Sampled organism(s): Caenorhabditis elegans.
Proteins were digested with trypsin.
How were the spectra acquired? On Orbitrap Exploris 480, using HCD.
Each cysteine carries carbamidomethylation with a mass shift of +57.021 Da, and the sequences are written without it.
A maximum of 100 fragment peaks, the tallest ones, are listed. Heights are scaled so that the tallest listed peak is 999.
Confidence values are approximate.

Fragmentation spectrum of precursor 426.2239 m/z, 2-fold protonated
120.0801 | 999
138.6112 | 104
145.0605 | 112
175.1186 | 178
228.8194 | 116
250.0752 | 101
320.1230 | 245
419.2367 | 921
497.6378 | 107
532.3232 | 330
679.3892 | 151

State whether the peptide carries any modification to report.
Nope.

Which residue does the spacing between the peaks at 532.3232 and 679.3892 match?
The distance between the peaks is 147.0660, which fits the residue mass of phenylalanine (F), 147.0684.

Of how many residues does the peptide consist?
Residues: 7.

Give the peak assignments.
175.1186 y1
419.2367 y3
532.3232 y4
679.3892 y5
320.1230 b3
145.0605 a2
120.0801 imm. F

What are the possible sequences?
- DGFLPFR 98%